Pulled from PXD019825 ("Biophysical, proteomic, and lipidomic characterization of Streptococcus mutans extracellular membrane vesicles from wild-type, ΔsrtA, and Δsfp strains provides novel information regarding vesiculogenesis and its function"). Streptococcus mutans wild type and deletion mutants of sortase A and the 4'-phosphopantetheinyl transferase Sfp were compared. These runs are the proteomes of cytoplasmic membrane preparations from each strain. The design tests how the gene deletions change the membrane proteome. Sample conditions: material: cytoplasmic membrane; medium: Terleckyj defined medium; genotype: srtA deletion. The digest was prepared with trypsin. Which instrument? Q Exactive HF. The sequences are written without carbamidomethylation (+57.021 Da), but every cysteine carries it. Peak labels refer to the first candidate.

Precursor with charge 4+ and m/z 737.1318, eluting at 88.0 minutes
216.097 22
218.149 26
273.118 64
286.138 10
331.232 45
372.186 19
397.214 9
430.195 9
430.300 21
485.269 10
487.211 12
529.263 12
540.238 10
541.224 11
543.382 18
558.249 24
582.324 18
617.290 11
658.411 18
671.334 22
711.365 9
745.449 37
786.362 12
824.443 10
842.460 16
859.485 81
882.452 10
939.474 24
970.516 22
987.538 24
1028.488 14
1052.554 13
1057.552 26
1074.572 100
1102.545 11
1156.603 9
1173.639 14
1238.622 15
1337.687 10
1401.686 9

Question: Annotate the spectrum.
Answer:
216.097  internal-SQ
218.149  y2
273.118  b3
286.138  internal-VDA
331.232  y3
372.186  b4
430.195  internal-NSDL
430.300  y4
485.269  y9-H2O^2
487.211  b5
540.238  b6-H2O
541.224  b6-NH3
543.382  y5
558.249  b6
617.290  internal-PVAEGY
658.411  y6
671.334  b7
745.449  y7
786.362  b8
842.460  y8-NH3
859.485  y8
970.516  y9-NH3
987.538  y9
1028.488  b10
1057.552  y10-NH3
1074.572  y10
1173.639  y11

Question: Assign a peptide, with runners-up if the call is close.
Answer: SGQVDAIDLEKPVAEGYVSQNSDLVLAK, probability 0.99

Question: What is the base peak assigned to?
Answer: Peak m/z 1074.572 -> y10: the last 10 residues (SQNSDLVLAK), charge 1+.

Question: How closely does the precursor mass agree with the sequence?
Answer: -1.6 ppm, based on a calculated m/z of 737.1330.